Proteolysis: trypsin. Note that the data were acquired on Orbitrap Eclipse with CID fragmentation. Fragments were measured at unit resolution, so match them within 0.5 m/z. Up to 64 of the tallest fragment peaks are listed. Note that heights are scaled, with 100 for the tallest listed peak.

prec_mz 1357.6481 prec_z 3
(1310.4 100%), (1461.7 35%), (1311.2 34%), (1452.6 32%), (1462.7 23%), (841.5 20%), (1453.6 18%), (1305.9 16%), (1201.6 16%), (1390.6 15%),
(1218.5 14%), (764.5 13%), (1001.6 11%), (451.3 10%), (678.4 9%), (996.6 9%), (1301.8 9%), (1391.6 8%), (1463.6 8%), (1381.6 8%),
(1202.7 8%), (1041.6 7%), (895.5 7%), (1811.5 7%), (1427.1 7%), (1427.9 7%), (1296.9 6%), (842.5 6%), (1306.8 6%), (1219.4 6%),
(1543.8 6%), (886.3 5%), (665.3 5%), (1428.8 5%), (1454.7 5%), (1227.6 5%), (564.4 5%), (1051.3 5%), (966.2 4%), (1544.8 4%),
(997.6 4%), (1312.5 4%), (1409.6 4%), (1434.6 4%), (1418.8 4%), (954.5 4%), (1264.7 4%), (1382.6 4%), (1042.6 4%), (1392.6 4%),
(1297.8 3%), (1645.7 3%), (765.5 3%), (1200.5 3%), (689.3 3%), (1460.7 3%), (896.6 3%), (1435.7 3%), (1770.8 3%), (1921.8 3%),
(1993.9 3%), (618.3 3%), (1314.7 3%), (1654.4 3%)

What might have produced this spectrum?
(+304.21)-SSWVMTC(+47.98)AYAPSGNYVAC(+57.02)GGLDNIC(+57.02)SIYNLK(+304.21) (good)

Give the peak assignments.
564.4,y2
678.4,y3
841.5,y4
954.5,y5
1041.6,y6
1201.6,y7
1314.7,y8
1543.8,y10
1770.8,y13
966.2,y14^2
1001.6,y15^2
1051.3,y16^2
1310.4,y21^2
1654.4,y27^2
665.3,b3
764.5,b4
895.5,b5
996.6,b6
1218.5,b8
1381.6,b9
1452.6,b10
1264.7,b21^2
1200.5,b8-H2O
1434.6,b10-H2O
451.3,y1 or a2
765.5,b4 13C
842.5,y4 13C
896.6,b5 13C
997.6,b6 13C
1042.6,y6 13C
1202.7,y7 13C
1219.4,b8 13C
1382.6,b9 13C
1453.6,b10 13C
1544.8,y10 13C